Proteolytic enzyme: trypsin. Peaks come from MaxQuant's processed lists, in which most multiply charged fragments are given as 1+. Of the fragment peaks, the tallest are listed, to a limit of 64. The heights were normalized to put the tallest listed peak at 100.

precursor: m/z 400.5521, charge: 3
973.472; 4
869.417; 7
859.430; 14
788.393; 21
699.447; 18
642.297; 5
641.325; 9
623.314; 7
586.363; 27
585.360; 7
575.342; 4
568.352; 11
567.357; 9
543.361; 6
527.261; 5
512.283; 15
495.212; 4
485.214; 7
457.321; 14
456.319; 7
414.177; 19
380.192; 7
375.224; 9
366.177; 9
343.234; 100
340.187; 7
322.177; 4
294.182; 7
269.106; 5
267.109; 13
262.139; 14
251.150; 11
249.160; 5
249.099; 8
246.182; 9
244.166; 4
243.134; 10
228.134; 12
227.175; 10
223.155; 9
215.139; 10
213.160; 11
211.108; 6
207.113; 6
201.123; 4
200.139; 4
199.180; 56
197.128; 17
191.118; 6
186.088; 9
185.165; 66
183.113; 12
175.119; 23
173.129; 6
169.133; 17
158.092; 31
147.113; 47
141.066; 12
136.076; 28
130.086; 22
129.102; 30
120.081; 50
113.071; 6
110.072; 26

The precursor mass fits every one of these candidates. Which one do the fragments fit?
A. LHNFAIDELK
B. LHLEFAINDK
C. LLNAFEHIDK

C, which is LLNAFEHIDK.

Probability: 99%
Fragment matches:
147.113	y1
262.139	y2
375.224	y3
512.283	y4
641.325	y5
788.393	y6
859.430	y7
973.472	y8
227.175	b2
129.102	y1-H2O
130.086	y1-NH3
623.314	y5-H2O
199.180	a2
366.177	int(HID)
380.192	int(EHI)
414.177	int(FEH)
485.214	int(AFEH)
527.261	int(FEHI)
110.072	imm H
120.081	imm F